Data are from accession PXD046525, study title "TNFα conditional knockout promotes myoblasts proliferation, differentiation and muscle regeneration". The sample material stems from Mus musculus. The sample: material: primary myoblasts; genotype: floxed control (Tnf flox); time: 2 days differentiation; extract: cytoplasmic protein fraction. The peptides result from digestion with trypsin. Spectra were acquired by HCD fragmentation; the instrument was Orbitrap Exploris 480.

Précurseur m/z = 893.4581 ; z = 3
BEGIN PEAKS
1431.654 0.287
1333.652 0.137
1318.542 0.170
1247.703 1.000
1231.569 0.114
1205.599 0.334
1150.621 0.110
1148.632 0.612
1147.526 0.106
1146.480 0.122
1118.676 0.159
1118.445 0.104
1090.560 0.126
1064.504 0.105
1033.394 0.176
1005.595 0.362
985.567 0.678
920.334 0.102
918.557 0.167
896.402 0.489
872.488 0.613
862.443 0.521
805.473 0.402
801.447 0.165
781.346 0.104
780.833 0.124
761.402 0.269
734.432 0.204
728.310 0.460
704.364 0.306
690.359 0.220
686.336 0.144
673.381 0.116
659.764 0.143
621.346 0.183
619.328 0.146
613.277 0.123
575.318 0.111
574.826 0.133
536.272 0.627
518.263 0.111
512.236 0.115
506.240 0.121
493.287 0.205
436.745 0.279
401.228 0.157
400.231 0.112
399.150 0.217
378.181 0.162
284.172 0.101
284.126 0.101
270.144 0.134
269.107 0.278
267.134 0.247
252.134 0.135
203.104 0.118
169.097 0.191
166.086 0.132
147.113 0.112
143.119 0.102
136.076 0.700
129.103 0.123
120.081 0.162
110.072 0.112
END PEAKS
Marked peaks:
* 166.09 = y1
* 267.13 = y2
* 536.27 = y5
* 704.36 = y7
* 1431.65 = y14
* 673.38 = b7
* 801.45 = b8
* 401.23 = b8 2+
* 872.49 = b9
* 436.75 = b9 2+
* 985.57 = b10
* 493.29 = b10 2+
* 1148.63 = b11
* 574.83 = b11 2+
* 1247.70 = b12
* 518.26 = y5-H2O
* 169.10 = b2-NH3
* 203.10 = TT internal
* 252.13 = PAT-H2O internal
* 270.14 = PAT internal
* 284.13 = PAD internal
* 399.15 = PADD internal
* 512.24 = PADDL internal
* 120.08 = imm. F
* 136.08 = imm. Y
Putative peptide: KGSITSVQAIYVPADDLTDPAPATTF - highly likely
PTMs: none
Monoisotopic mass: 2677.3487 Da
Precursor mass error: +1.4 ppm
Backbone bonds with an ion: 10 of 25
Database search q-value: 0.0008
Source protein: ATP synthase F(1) complex catalytic subunit beta, mitochondrial (Atp5f1b, P56480)
Position in protein: 351-376
Organism: Mus musculus
Observed mass: 2677.352 Da
Order taken from the database: K1-V7, P13-D19, P20-A21, P22-T24